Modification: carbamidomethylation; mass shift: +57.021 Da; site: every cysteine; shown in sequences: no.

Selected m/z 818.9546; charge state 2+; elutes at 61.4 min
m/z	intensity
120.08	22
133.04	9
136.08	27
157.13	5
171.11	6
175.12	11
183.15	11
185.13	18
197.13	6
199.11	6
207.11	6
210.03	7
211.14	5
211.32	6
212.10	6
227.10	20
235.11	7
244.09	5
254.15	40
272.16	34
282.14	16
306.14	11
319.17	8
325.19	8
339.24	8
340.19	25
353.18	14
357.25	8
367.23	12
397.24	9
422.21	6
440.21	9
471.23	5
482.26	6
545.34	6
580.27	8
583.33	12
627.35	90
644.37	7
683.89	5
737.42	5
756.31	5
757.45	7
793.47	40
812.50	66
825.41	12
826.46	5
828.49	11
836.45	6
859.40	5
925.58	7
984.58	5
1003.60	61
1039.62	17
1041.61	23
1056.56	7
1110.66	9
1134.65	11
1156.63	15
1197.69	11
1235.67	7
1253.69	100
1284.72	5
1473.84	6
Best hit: (-17.03)-QAVASSANIPAVLIGSR [0.99]
Calculated mass: 1635.8944 Da | Protein match: Penicillin-binding protein 1B (mrcA, P74216) | Position in protein: 443-459
Marked peaks:
812.50: y8
254.15: a3
1039.62: y10
282.14: b3
353.18: b4
825.41: b9
1197.69: y12
175.12: y1
1110.66: y11
440.21: b5
580.27: b7-H2O
319.17: y3
325.19: a4
925.58: y9
422.21: b5-H2O
545.34: y5
1284.72: y13

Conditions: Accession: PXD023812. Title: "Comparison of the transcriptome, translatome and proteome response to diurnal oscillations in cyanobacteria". Source species: Synechocystis sp. PCC 6803 substr. GT-I. Recorded for this sample: strain: PCC 6803 substrain GT-I; material: cells; medium: BG-11; setting: turbidostat photobioreactor, artificial day-night light regime, 7% CO2. Proteins were cut into peptides with trypsin. Instrument used: Q Exactive HF. Fragmentation used: HCD.